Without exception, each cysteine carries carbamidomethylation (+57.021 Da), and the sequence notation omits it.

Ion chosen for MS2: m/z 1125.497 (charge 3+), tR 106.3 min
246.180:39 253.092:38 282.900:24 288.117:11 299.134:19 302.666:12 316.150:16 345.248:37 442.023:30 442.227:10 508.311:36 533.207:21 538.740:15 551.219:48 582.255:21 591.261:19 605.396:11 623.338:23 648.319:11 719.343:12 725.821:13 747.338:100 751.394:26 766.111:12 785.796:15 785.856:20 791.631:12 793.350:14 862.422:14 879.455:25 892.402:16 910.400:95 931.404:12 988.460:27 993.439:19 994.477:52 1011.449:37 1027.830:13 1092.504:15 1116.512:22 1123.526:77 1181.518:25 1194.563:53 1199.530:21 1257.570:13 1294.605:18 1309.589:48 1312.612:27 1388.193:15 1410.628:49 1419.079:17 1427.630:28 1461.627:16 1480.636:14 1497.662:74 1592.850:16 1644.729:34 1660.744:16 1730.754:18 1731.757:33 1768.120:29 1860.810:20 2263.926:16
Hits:
  DHPSNPVYTTSLDSESFSTDAEDQQDYVVK, probability 0.99
Mods: none
Monoisotopic mass: 3373.4746 Da
Matched intensity: 74%
Bonds covered: 23 of 29
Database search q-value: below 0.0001
Protein: RAD50-interacting protein 1 (RINT1, A0A671WGS5)
Position in protein: 16-45
Marked peaks:
* 246.180 = y2
* 253.092 = b2
* 288.117 = int TDA
* 299.134 = int PSN
* 316.150 = int SLD
* 345.248 = y3
* 508.311 = y4
* 533.207 = b5-H2O
* 551.219 = b5
* 591.261 = b11-H2O^2+
* 623.338 = y5
* 719.343 = a7
* 747.338 = b7
* 751.394 = y6
* 862.422 = y7-NH3
* 879.455 = y7
* 892.402 = b8-H2O
* 910.400 = b8
* 993.439 = b9-H2O
* 994.477 = y8
* 1011.449 = b9
* 1123.526 = y9
* 1181.518 = b11-H2O
* 1194.563 = y10
* 1199.530 = b11
* 1294.605 = b12-H2O
* 1309.589 = y11
* 1312.612 = b12
* 1410.628 = y12
* 1427.630 = b13
* 1480.636 = y13-NH3
* 1497.662 = y13
* 1644.729 = y14
* 1730.754 = b16
* 1731.757 = y15
* 1860.810 = y16

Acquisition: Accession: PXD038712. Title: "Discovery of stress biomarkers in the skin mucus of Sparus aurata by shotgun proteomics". The sample is from Sparus aurata. Recorded for this sample: material: skin mucus; treatment: hypoxia. Enzyme used for proteolysis: trypsin. Run on Q Exactive.